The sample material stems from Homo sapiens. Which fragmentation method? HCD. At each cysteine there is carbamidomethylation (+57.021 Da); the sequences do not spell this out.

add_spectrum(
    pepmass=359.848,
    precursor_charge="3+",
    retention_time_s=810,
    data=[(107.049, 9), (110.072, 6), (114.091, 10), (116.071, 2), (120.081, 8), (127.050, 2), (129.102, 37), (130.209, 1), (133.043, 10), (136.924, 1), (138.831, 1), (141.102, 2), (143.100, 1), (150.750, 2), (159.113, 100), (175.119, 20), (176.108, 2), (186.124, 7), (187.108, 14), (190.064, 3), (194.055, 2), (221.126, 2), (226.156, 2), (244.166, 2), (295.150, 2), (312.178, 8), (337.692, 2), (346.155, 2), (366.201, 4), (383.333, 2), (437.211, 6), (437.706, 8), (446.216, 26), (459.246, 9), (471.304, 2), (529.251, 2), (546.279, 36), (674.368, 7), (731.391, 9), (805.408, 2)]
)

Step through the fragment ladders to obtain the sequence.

Given a precursor m/z of 359.848 and a charge of 3+, the neutral mass equals 1076.522 Da.

y series, C-terminal residue first, counted from water plus a proton (19.018):
y1 175.119: +156.101 = R
y2 312.178: +137.059 = H
y3 459.246: +147.068 = F
y4 546.279: +87.033 = S
y5 674.368: +128.089 = K
y6 731.391: +57.023 = G
Final y -> MH+: 346.14 = a stretch of undetermined residues

Combined: (346.14 Da)GKSFHR. These steps give only the mass of each gap.

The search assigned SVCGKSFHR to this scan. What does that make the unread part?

346.14 = SVC[+57.0215] (calculated 346.131)
Whole peptide: calculated 1076.519 Da, measured 1076.522.

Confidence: 99%
Assignments:
- Imm-H, 110.072
- Imm-F, 120.081
- Imm-C(cam), 133.043
- a2, 159.113
- y1, 175.119
- internal GK, 186.124
- b2, 187.108
- y2-NH3, 295.150
- y2, 312.178
- y5^2, 337.692
- internal CGK, 346.155
- y6^2, 366.201
- y7-H2O^2, 437.211
- y7-NH3^2, 437.706
- y7^2, 446.216
- y3, 459.246
- y4-NH3, 529.251
- y4, 546.279
- y5, 674.368
- y6, 731.391